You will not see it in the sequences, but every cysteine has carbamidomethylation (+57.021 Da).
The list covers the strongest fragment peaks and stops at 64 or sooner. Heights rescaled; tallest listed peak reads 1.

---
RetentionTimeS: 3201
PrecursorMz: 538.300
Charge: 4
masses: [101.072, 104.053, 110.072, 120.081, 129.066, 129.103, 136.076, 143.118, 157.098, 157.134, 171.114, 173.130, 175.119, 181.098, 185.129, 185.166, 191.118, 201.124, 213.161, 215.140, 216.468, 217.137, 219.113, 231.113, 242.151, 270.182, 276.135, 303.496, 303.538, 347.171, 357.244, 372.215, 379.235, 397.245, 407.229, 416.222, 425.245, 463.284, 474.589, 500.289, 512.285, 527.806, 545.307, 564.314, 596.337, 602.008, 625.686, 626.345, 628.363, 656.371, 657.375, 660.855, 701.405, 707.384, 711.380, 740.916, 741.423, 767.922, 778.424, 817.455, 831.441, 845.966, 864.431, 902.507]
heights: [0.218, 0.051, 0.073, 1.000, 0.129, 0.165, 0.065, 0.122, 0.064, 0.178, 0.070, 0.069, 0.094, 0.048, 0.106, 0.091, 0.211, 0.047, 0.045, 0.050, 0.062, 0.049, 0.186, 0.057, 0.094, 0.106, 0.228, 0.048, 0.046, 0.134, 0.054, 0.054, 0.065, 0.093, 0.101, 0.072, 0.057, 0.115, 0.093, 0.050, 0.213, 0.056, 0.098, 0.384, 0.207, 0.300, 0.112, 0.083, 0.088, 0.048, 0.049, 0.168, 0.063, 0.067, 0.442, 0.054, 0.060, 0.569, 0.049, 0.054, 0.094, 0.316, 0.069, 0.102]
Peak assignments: y1 +R (175.119); y6^2 (357.244); y8^2 +PD (463.284); y9^2 +E (527.806); y10^2 +H (596.337); y11^2 +E (660.855); y12^2 +T (711.380); y12^3 (474.589); y13^2 +L (767.922); y13^3 (512.285); y14^2 +V (817.455); y14^3 (545.307); y15^2 +G (845.966); y15^3 (564.314); y16^2 +L (902.507); y16^3 (602.008); y17^3 +A (625.686); b2 +GA (129.066); b3 +F (276.135); b4 +A (347.171); a2 (101.072); internal GV-CO (129.103); internal LG-CO (143.118); internal GV (157.098); internal AL-CO (157.134); internal LG (171.114); internal AL (185.129); internal VL-CO (185.166); internal AF-CO (191.118); internal VL (213.161); internal LT (215.140); internal AF (219.113); internal ALG (242.151); internal LGV (270.182); imm H (110.072); imm F (120.081)
Best candidate: GAFALGVLTEHEPDRLVAVR
Probability correct: 99%
Monoisotopic mass: 2149.1644 Da; Share of listed intensity explained: 79%; Cleavages seen: 13 of 19; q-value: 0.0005; Observed mass: 2149.171 Da; Order not fixed by the main ion series: G1-A2, P13-D14, R15-V19

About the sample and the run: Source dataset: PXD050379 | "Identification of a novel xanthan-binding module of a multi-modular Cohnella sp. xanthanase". Origin (species): Cohnella sp. Conditions of this sample: strain: 56 VKM B-36720; genome: JAZDQE000000000; material: culture supernatant (secretome); extract: in-gel tryptic digest. Enzyme used for proteolysis: trypsin. Acquisition details: instrument Q Exactive HF, fragmentation HCD.